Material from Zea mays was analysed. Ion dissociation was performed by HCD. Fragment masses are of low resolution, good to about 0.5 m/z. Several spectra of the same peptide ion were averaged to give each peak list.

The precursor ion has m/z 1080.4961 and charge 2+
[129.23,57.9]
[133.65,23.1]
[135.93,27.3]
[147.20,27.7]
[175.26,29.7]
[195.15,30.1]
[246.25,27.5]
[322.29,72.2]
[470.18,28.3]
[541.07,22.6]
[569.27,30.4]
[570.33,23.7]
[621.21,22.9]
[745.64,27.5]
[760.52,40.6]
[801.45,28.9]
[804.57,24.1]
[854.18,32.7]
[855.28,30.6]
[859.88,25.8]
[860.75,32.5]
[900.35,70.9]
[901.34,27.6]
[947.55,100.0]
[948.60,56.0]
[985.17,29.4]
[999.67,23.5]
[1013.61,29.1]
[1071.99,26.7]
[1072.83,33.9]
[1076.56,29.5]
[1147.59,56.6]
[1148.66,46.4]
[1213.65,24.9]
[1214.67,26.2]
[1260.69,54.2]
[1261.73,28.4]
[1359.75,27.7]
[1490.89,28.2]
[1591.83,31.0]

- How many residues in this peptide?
  Length: 20 residues.

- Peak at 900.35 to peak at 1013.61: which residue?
  Subtraction gives 113.26, which matches the residue mass of leucine or isoleucine (L/I) (113.08).

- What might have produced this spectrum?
  1. HGC(cam)DVTMVIAEPAASSPDFR (0.99)

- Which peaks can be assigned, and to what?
  y1 (175.26); b2 (195.15); y2 (322.29); b4 (470.18); b5 (569.27); y5 (621.21); b7 (801.45); b8 (900.35); b8 iso1 (901.34); y9 (947.55); y9 iso1 (948.60); b9 (1013.61); y10 (1076.56); y11 (1147.59); y11 iso1 (1148.66); b11 (1213.65); y12 (1260.69); y12 iso1 (1261.73); y13 (1359.75); y14 (1490.89); y15 (1591.83)

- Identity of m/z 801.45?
  The ion observed at m/z 801.45 is b7. It represents the first 7 residues (HGCDVTM), charge 1+.

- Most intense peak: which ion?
  Peak at m/z 947.55, assigned y9: the last 9 residues (PAASSPDFR), charge 1+.

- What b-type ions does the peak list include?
  b2, b4, b5, b7, b8, b9 and b11.